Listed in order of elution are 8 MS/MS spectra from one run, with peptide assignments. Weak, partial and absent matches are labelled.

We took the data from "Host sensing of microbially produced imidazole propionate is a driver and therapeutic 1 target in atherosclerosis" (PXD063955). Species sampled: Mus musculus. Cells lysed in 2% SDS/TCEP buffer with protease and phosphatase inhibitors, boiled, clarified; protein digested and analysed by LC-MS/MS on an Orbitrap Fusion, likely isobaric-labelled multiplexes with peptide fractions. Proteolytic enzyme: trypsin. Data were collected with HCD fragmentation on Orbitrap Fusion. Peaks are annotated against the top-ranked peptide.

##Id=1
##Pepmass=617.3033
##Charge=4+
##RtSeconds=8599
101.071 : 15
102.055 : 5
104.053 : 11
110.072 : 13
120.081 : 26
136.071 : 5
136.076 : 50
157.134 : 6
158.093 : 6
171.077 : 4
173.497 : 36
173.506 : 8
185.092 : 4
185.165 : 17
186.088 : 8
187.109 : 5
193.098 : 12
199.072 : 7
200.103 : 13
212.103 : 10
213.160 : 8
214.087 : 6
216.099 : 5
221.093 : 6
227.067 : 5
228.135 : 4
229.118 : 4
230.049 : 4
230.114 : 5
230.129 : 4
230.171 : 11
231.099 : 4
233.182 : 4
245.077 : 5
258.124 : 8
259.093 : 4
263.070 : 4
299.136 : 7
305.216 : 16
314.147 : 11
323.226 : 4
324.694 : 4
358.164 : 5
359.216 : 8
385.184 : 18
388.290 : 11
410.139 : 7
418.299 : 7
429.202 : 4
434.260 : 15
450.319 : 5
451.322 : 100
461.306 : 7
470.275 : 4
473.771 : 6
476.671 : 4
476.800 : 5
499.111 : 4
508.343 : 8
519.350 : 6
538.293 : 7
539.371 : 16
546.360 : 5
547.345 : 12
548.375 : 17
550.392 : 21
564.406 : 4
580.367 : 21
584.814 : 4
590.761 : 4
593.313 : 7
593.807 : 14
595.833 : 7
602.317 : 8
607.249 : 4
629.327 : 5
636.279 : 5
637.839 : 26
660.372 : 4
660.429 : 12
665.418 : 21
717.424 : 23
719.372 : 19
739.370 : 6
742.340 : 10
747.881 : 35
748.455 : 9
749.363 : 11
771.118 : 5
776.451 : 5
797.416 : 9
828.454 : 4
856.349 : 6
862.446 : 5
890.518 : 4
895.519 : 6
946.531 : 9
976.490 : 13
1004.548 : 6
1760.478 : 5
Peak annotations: 101.071 = Imm-Q, 102.055 = Imm-E, 104.053 = Imm-M, 110.072 = Imm-H, 136.076 = Imm-Y, 158.093 = a2, 186.088 = b2, 193.098 = internal-GY-CO, 200.103 = internal-AQ, 212.103 = internal-TQ-H2O, 221.093 = internal-GY, 227.067 = internal-ED-H2O, 230.114 = internal-TQ, 231.099 = internal-ET, 245.077 = internal-ED, 305.216 = intact tag, 314.147 = b3, 358.164 = internal-IED, 359.216 = y3++, 385.184 = b4, 429.202 = internal-AIED, 451.322 = y1, 473.771 = y5++, 538.293 = y6++, 580.367 = y2, 593.313 = y7-H2O++, 593.807 = y7-NH3++, 602.317 = y7++, 629.327 = y8-NH3++, 637.839 = y8++, 717.424 = y3, 719.372 = y9++, 739.370 = y10-NH3++, 742.340 = b7, 747.881 = y10++, 797.416 = y11++, 828.454 = y4-NH3, 856.349 = b8-NH3, 946.531 = y5
Candidate: NAQAIEDMVGYAQETQHEK(tmtpro) 0.99
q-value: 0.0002
Protein: 26S proteasome non-ATPase regulatory subunit 1 (Psmd1, Q3TXS7)

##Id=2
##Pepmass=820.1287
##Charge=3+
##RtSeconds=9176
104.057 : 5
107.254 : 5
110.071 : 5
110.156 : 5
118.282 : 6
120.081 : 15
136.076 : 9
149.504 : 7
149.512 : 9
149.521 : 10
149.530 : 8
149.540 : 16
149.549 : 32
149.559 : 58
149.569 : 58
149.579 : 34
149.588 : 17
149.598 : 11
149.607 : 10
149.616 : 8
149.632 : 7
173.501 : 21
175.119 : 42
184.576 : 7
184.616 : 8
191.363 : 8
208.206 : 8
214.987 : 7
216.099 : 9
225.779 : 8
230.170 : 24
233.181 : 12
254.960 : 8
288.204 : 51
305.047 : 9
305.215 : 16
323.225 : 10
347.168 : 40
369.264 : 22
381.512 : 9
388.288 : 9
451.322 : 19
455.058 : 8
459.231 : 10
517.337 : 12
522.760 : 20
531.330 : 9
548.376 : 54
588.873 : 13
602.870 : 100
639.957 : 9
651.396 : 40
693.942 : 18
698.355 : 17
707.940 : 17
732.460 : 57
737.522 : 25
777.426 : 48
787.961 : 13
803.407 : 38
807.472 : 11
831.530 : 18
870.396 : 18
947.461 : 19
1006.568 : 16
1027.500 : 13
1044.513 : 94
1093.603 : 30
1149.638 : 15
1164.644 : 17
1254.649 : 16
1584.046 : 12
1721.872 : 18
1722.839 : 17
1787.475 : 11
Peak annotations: 120.081 = Imm-F, 175.119 = y1, 305.215 = intact tag, 347.168 = y3, 369.264 = b1++, 517.337 = b4++, 522.760 = y9++, 602.870 = b6++, 651.396 = b7++, 698.355 = internal-PPQIFN(deam), 707.940 = b8++, 737.522 = b1, 947.461 = y8, 1044.513 = y9, 1254.649 = y11, 1721.872 = y16
Candidate: (tmtpro)-K(tmtpro)PAQGNPLPPQIFN(deam)GDR 0.98
Protein: SH3 domain-binding glutamic acid-rich-like protein 2 (Sh3bgrl2, Q8BG73)

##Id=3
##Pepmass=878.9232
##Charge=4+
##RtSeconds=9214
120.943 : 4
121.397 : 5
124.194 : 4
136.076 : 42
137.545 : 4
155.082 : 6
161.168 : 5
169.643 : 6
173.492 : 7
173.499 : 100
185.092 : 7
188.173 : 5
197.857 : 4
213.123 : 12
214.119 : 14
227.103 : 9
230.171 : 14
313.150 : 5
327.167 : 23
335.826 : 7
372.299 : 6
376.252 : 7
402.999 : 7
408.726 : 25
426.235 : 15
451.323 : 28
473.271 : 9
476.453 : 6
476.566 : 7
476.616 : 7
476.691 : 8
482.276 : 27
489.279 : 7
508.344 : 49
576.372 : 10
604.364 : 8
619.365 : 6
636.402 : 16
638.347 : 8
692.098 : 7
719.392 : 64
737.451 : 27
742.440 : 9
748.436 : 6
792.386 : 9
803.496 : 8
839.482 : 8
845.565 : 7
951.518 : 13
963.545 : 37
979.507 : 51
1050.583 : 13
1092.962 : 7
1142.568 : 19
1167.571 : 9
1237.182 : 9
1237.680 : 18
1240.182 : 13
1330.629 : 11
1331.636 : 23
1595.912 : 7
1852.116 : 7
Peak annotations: 136.076 = Imm-Y, 155.082 = internal-GP, 185.092 = internal-SP, 227.103 = internal-PE, 313.150 = internal-PGAS, 451.323 = y1, 473.271 = y6-H2O++, 482.276 = y6++, 508.344 = y2, 576.372 = a3, 604.364 = b3, 636.402 = y3, 638.347 = y10++, 719.392 = b4, 737.451 = y4, 951.518 = a6, 963.545 = y6, 979.507 = b6, 1050.583 = y7, 1142.568 = b7
Candidate: (tmtpro)-LGEDPYYTEN(deam)GGGQGYSSGPGASPETQGK(tmtpro) 0.65; alternatively (tmtpro)-LGEDPYYTENGGGQGYSSGPGASPETQGK(tmtpro) at M+1 0.20
Protein: Hematopoietic progenitor cell antigen CD34 (Cd34, Q64314)

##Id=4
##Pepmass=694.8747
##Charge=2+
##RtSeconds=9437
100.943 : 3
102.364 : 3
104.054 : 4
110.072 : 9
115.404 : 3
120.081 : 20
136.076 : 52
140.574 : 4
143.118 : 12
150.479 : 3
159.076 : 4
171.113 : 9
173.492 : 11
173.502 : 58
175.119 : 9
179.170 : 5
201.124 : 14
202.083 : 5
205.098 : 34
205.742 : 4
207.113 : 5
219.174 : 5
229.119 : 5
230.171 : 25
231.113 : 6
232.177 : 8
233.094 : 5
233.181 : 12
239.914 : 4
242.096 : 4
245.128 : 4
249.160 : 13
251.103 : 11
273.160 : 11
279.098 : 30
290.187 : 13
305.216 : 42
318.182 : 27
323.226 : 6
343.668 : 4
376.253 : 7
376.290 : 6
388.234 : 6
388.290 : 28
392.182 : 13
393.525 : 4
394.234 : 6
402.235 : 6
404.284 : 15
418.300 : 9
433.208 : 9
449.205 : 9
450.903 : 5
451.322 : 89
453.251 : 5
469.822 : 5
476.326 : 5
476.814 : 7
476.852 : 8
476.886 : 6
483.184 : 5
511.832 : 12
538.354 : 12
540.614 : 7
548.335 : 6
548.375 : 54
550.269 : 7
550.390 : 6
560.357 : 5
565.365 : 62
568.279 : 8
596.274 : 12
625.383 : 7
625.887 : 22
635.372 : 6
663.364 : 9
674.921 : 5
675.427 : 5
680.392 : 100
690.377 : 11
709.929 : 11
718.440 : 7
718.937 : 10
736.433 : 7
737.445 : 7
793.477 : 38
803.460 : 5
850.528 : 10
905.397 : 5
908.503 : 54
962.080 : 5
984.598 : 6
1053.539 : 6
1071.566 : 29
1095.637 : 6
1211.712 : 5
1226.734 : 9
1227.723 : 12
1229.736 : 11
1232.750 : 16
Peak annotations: 120.081 = Imm-F, 136.076 = Imm-Y, 143.118 = internal-GI-CO, 171.113 = internal-GI, 201.124 = internal-DI-CO, 205.098 = b2, 229.119 = internal-DI, 251.103 = internal-YD-CO, 279.098 = internal-YD, 290.187 = a3, 305.216 = intact tag, 318.182 = b3, 388.234 = y4-H2O++, 392.182 = internal-IYD, 449.205 = internal-GIYD, 451.322 = y1, 548.335 = y2-NH3, 565.365 = y2, 568.279 = a5, 596.274 = b5, 663.364 = y3-NH3, 680.392 = y3, 793.477 = y4, 908.503 = y5, 1071.566 = y6
Candidate: FGIYDIDNK(tmtpro) 0.99
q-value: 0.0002

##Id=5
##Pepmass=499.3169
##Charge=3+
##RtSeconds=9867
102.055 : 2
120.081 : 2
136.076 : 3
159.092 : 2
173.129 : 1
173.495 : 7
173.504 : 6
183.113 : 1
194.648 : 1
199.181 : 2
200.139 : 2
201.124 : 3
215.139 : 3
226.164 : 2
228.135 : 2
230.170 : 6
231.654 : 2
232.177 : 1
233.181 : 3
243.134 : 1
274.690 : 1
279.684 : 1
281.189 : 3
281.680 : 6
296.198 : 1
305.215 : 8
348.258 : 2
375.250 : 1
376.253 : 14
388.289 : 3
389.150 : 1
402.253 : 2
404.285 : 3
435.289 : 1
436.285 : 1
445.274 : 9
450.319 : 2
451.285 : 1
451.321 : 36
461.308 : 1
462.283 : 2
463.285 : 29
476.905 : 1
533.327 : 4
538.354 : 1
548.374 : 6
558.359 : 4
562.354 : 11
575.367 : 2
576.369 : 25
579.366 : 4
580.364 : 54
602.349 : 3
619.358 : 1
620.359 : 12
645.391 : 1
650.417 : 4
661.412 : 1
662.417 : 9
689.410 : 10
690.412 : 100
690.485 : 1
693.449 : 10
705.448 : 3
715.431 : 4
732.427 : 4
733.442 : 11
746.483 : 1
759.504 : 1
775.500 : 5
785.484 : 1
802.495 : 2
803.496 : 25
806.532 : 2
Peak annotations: 102.055 = Imm-E, 173.129 = internal-SL-CO, 183.113 = internal-SL-H2O, 200.139 = internal-LN-CO, 201.124 = internal-SL, 215.139 = internal-IE-CO, 226.164 = y1++, 228.135 = internal-LN, 243.134 = internal-IE, 281.680 = y2-H2O++, 305.215 = intact tag, 348.258 = a1, 376.253 = b1, 435.289 = a2, 445.274 = b2-H2O, 451.321 = y1, 463.285 = b2, 548.374 = a3, 558.359 = b3-H2O, 562.354 = y2-H2O, 576.369 = b3, 580.364 = y2, 662.417 = a4, 690.412 = b4, 693.449 = y3, 775.500 = a5, 785.484 = b5-H2O, 803.496 = b5, 806.532 = y4
Candidate: (tmtpro)-ASLNLIEK(tmtpro) 0.90

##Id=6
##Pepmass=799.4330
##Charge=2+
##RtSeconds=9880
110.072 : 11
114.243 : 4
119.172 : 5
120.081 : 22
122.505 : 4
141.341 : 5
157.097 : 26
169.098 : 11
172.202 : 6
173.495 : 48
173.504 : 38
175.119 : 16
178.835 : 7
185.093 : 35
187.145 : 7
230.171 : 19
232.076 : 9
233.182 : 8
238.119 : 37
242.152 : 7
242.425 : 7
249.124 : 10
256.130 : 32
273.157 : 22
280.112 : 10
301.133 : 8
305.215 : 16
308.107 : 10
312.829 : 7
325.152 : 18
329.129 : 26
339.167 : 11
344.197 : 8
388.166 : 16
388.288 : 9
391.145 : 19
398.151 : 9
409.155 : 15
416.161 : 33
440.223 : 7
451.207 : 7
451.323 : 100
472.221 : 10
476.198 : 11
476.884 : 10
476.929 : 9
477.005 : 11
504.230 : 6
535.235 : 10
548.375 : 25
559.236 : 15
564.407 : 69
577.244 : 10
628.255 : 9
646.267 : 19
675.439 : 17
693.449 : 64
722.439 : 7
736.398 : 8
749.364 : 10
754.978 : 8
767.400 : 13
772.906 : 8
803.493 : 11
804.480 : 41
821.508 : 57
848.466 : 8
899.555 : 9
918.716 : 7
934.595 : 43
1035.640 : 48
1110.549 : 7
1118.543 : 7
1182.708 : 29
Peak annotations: 120.081 = Imm-F, 157.097 = a2, 169.098 = internal-PA, 185.093 = b2, 232.076 = internal-AC(cam), 238.119 = b3-H2O, 242.152 = internal-LQ, 249.124 = internal-FT, 256.130 = b3, 280.112 = internal-C(cam)F-CO, 305.215 = intact tag, 308.107 = internal-C(cam)F, 329.129 = internal-PAC(cam), 388.166 = a4, 391.145 = internal-C(cam)FT-H2O, 398.151 = b4-H2O, 409.155 = internal-C(cam)FT, 416.161 = b4, 451.323 = y1, 476.198 = internal-PAC(cam)F, 564.407 = y2, 577.244 = internal-PAC(cam)FT, 646.267 = b6-H2O, 675.439 = y3-H2O, 693.449 = y3, 803.493 = y4-H2O, 804.480 = y4-NH3, 821.508 = y4, 934.595 = y5, 1035.640 = y6, 1182.708 = y7
Candidate: SPAC(cam)FTLQELK(tmtpro) 0.99
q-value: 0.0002
Protein: Ran GTPase-activating protein 1 (Rangap1, P46061)

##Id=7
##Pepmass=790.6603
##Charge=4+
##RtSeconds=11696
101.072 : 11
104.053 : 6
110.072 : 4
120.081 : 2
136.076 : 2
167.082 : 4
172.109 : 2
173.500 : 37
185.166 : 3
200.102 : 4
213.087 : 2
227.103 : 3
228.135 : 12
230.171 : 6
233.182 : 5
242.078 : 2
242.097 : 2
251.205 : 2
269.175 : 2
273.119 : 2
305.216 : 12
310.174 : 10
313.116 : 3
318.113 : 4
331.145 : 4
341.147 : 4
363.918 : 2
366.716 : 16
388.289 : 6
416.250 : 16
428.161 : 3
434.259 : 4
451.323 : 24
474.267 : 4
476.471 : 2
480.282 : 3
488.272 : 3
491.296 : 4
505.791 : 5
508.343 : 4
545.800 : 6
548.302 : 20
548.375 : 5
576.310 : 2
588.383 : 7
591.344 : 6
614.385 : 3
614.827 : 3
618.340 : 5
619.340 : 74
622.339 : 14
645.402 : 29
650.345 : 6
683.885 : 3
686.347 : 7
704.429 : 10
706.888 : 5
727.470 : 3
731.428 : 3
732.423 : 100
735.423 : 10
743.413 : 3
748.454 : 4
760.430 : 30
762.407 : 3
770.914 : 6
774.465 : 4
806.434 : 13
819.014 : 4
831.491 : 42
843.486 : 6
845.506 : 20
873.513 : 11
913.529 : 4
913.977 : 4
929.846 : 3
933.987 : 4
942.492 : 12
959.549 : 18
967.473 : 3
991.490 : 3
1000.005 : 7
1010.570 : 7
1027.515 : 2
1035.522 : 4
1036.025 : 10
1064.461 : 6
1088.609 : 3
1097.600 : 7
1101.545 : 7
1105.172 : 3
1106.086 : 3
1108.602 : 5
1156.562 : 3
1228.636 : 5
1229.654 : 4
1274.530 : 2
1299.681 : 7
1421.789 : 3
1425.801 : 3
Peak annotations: 101.072 = Imm-Q, 104.053 = Imm-M, 110.072 = Imm-H, 172.109 = internal-QA-CO, 200.102 = internal-QA, 228.135 = internal-VQ, 273.119 = internal-GSQ, 305.216 = intact tag, 318.113 = internal-MAD, 331.145 = internal-QMA, 434.259 = b1, 451.323 = y1, 505.791 = y6++, 548.302 = b2, 588.383 = y2, 591.344 = a3, 614.827 = y8++, 619.340 = b3, 645.402 = y3, 650.345 = y9++, 704.429 = a4, 706.888 = y10++, 732.423 = b4, 760.430 = y4, 762.407 = y11-NH3++, 770.914 = y11++, 806.434 = y12++, 831.491 = b5, 873.513 = y5, 913.977 = y14++, 933.987 = y15-NH3++, 942.492 = y15++, 959.549 = b6, 991.490 = y16-NH3++, 1000.005 = y16++, 1010.570 = y6, 1035.522 = y17++, 1097.600 = y7, 1156.562 = y19-NH3++, 1228.636 = y8, 1299.681 = y9
Candidate: (tmtpro)-ENALVQMADGSQAQLAMSHLN(deam)GHK(tmtpro) 0.99
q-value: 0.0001
Protein: Polypyrimidine tract-binding protein 1 (Ptbp1, P17225)

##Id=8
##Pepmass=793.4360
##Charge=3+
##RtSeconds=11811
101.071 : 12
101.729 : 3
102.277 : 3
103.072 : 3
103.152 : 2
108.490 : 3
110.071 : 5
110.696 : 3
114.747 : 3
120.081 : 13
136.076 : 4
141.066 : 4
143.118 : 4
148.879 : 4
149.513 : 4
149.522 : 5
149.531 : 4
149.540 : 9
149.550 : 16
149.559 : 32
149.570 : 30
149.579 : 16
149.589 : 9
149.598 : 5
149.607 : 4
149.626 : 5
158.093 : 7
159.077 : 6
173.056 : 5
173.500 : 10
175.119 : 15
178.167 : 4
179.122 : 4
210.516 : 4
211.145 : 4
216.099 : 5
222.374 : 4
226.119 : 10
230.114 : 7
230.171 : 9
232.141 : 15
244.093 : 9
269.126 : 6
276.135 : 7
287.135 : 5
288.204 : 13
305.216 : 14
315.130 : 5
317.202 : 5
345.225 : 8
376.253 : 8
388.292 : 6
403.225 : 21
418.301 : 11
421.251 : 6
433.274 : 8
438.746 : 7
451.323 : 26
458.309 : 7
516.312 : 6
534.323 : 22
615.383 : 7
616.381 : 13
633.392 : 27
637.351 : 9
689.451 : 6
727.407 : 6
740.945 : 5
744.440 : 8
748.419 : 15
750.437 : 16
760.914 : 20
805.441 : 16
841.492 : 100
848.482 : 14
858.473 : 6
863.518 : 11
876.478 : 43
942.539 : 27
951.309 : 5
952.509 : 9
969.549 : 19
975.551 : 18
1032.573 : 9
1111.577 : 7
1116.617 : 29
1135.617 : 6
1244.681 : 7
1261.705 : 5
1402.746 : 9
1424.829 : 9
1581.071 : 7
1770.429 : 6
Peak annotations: 101.071 = Imm-Q, 120.081 = Imm-F, 141.066 = internal-GT-H2O, 158.093 = y1-NH3, 159.077 = internal-GT, 173.056 = internal-N(deam)G, 175.119 = y1, 216.099 = internal-QS, 226.119 = internal-QP, 230.114 = internal-TQ, 232.141 = y2, 244.093 = internal-N(deam)GA, 269.126 = internal-GTQ-H2O, 276.135 = internal-QF, 287.135 = internal-GTQ, 305.216 = intact tag, 345.225 = y3, 376.253 = b1, 421.251 = y8++, 433.274 = b2, 458.309 = y4, 516.312 = b3-H2O, 534.323 = b3, 615.383 = b4-H2O, 616.381 = y6, 633.392 = b4, 727.407 = y7-NH3, 744.440 = y7, 748.419 = b5, 805.441 = b6, 841.492 = y8, 848.482 = a7, 858.473 = b7-H2O, 876.478 = b7, 969.549 = y9, 975.551 = b8, 1032.573 = b9, 1116.617 = y10, 1244.681 = y11, 1402.746 = y13
Candidate: (tmtpro)-AGTVN(deam)GAVGTQFQPQSALLGR at M+1 0.90
Protein: Metastasis-associated protein MTA3 (Mta3, Q924K8)